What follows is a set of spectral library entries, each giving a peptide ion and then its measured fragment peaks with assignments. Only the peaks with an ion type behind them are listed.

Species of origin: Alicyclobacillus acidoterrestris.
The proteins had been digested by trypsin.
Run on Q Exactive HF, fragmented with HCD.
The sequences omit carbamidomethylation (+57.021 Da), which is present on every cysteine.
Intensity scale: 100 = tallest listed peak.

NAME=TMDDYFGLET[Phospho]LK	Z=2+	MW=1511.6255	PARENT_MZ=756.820
<104.053, 7> (imm M)
<120.081, 7> (imm F)
<129.102, 8> (y1-H2O)
<136.076, 15> (imm Y)
<147.113, 7> (y1)
<205.100, 100> (a2)
<231.061, 6> (int(DD))
<233.095, 27> (b2)
<247.074, 11> (int(MD))
<260.197, 8> (y2)
<343.234, 19> (y3-H3PO4)
<348.122, 9> (b3)
<362.101, 9> (int(MDD))
<394.124, 7> (int(DDY))
<463.149, 12> (b4)
<472.277, 14> (y4-H3PO4)
<585.360, 7> (y5-H3PO4)
<642.382, 46> (y6-H3PO4)
<740.359, 34> (y6)
<789.450, 41> (y7-H3PO4)
<887.426, 28> (y7)
<952.513, 22> (y8-H3PO4)
<1050.489, 12> (y8)
<1067.540, 20> (y9-H3PO4)
<1165.527, 16> (y9)
<1182.567, 68> (y10-H3PO4)
<1280.543, 23> (y10)
Confidence: very strong

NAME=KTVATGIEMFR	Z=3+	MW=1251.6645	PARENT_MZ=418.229
<102.055, 12> (imm E)
<104.053, 5> (imm M)
<120.081, 24> (imm F)
<158.092, 10> (y1-NH3)
<175.119, 45> (y1)
<215.139, 6> (int(IE-CO))
<242.149, 6> (b5-H2O^2+)
<243.134, 5> (int(IE))
<261.090, 7> (int(EM))
<305.161, 24> (y2-NH3)
<322.187, 31> (y2)
<329.218, 5> (b3)
<400.255, 6> (b4)
<453.227, 53> (y3)
<483.292, 7> (b5-H2O)
<530.329, 5> (a6)
<540.314, 20> (b6-H2O)
<558.324, 32> (b6)
<564.260, 25> (y4-H2O)
<582.270, 100> (y4)
<671.408, 6> (b7)
<695.351, 7> (y5)
<752.374, 8> (y6)
Confidence: very strong